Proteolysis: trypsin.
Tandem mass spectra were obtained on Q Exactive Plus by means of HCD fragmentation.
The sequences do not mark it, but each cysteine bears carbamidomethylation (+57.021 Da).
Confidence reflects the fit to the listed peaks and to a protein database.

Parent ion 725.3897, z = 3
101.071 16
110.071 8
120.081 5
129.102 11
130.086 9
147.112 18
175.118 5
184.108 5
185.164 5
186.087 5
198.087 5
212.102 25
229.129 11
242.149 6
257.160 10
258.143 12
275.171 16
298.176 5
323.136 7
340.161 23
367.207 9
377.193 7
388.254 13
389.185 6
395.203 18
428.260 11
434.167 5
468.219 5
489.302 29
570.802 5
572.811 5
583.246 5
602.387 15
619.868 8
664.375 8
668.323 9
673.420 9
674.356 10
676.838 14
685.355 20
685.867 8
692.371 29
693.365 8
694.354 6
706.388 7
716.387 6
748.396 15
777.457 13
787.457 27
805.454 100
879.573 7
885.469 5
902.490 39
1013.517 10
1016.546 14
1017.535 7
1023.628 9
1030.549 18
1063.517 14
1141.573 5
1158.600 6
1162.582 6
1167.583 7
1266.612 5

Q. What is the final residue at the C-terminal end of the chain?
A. Lysine (K).

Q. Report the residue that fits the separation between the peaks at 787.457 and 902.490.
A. The residue matching the gap of 115.033 is aspartate (D), residue mass 115.027.

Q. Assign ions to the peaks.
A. y1 +K at 147.11; y2 +Q at 275.17; y3 +L at 388.25; y4 +T at 489.30; y5 +L at 602.39; y6 +A at 673.42; y7 +N at 787.46; y8 +D at 902.49; y9 +Q at 1030.55; y10 +Q at 1158.60; y12^2 +PN at 685.36; b3 +VAS at 258.14; b4 +H at 395.20; b7 +PSL at 692.37; b8 +L at 805.45; b10 +PN at 1016.55; b11^2 +Q at 572.81; b13^2 +QD at 694.35; y1-H2O at 129.10; y1-NH3 at 130.09; y2-H2O at 257.16; y8-NH3 at 885.47; y9-NH3 at 1013.52; y10-NH3 at 1141.57; y10-H2O^2 at 570.80; y12-NH3^2 at 676.84; b4-H2O at 377.19; b7-H2O at 674.36; a4 at 367.21; a7 at 664.38; a8 at 777.46; internal-PN-CO at 184.11; internal-NA at 186.09; internal-PN at 212.10; internal-LQ at 242.15; internal-PSL at 298.18; internal-PNQ at 340.16; internal-PNQQ at 468.22; internal-PNQQD at 583.25; imm. Q at 101.07; imm. H at 110.07

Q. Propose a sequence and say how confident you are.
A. VASHPSLLPNQQDNALTLQK 99%

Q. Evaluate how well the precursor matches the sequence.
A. Using the theoretical m/z of 725.3903, one obtains an error of -0.9 ppm.

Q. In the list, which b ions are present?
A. b3, b4, b7, b8, b10, b11 and b13.